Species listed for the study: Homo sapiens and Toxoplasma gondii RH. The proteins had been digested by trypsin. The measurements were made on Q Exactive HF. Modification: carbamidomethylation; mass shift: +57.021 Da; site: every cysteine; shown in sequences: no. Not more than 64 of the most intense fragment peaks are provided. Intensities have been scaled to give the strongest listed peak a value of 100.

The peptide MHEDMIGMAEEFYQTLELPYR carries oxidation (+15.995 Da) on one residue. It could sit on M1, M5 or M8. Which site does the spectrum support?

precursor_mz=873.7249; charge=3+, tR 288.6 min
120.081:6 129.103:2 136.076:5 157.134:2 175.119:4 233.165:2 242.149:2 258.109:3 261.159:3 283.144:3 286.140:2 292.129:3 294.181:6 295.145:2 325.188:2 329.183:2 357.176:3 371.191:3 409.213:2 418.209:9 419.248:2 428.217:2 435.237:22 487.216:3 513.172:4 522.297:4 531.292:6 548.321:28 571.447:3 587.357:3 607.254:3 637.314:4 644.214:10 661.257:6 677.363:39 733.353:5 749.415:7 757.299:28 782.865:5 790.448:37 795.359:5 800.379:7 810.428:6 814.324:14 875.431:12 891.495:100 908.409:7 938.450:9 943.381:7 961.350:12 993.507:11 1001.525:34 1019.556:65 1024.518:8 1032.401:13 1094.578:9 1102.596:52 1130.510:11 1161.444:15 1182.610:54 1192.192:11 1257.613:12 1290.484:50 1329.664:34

It sits on M8: MHEDMIGM(+15.99)AEEFYQTLELPYR. Ion(s) b(5) at 644.214, b(6) at 757.299 and b(7) at 814.324: match for M8, no match for M5. M8 fits b(5) at 644.214, b(6) at 757.299 and b(7) at 814.324; the alternative, M1, fails to.

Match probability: 99%
Peak annotations: 120.081 = immonium F; 136.076 = immonium Y; 175.119 = y(1); 292.129 = internal YQ; 418.209 = y(3)-NH3; 435.237 = y(3); 513.172 = b(4); 531.292 = y(4)-NH3; 548.321 = y(4); 644.214 = b(5); 677.363 = y(5); 757.299 = b(6); 790.448 = y(6); 814.324 = b(7); 891.495 = y(7); 961.350 = b(8); 1001.525 = y(8)-H2O; 1019.556 = y(8); 1032.401 = b(9); 1161.444 = b(10); 1182.610 = y(9); 1290.484 = b(11); 1329.664 = y(10)